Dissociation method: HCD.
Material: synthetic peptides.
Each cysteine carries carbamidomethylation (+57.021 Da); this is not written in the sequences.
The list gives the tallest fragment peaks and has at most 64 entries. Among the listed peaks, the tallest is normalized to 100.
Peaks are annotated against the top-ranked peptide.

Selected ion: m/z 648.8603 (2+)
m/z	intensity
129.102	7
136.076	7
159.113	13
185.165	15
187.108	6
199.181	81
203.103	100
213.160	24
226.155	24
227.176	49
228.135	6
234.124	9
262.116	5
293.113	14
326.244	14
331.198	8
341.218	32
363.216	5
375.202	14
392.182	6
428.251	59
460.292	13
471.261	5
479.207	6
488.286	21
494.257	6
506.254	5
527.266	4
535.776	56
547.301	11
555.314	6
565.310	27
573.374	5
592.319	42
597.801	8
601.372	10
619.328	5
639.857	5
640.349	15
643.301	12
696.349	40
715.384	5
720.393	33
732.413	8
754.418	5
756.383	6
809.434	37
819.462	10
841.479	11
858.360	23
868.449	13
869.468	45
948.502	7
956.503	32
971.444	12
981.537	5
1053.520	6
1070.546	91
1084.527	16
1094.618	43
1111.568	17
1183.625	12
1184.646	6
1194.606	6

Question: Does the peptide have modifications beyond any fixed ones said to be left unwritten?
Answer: None to report.

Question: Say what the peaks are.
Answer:
- y(2), 203.103
- y(9), 1070.546
- a(2), 199.181
- y(4), 428.251
- y(9)^2, 535.776
- b(2), 227.176
- b(7), 869.468
- b(9), 1094.618
- y(10)^2, 592.319
- y(6), 696.349
- y(7), 809.434
- b(3), 341.218
- y(8), 956.503
- y(5), 565.310
- internal PK, 226.155
- b(4), 488.286
- p-17^2, 640.349
- internal LNF, 375.202
- a(4), 460.292
- y(10), 1183.625
- a(7), 841.479
- y(5)-18, 547.301
- b(5), 601.372
- y(3), 331.198
- b(6), 732.413
- y(9)-17, 1053.520
- internal MHPK, 494.257
- internal LN, 228.135
- p-18^2, 639.857
- internal HPK, 363.216
- b(4)-17, 471.261
- a(5), 573.374
- b(6)-17, 715.384
- y(9)-17^2, 527.266

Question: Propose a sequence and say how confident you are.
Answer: ILNFLMHPKPS
Estimated probability: 99%